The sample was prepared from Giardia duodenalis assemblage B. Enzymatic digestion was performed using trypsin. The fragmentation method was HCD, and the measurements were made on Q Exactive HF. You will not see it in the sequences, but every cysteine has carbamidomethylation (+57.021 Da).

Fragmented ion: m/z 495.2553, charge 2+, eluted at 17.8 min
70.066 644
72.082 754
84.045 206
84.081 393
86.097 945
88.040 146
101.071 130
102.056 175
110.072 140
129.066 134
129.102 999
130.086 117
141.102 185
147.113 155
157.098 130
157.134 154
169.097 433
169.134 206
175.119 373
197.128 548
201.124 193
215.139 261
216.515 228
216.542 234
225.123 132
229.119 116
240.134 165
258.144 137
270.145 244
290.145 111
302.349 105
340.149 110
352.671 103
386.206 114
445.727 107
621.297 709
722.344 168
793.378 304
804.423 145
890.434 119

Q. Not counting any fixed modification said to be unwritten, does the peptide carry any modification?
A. No modifications to list.

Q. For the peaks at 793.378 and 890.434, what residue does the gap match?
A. Measured gap 97.056 versus residue mass 97.053: a match to proline (P).

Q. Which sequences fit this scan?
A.
#1 VPATPGYER (prob. 0.99)

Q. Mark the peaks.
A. 70.066 (imm. P), 72.082 (imm. V), 84.045 (imm. E-H2O), 102.056 (imm. E), 169.134 (a2), 175.119 (y1), 197.128 (b2), 270.145 (int. PAT), 352.671 (y6-H2O^2), 445.727 (y8^2), 621.297 (y5), 722.344 (y6), 793.378 (y7), 890.434 (y8)

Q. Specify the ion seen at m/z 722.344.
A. Ion: y6. m/z: 722.344. Corresponds to the last 6 residues (TPGYER), charge 1+.

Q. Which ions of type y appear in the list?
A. y1, y5, y6, y7 and y8.

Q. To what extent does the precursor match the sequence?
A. The theoretical value, m/z 495.2562, yields a relative error of -1.8 ppm.

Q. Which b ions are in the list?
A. b2.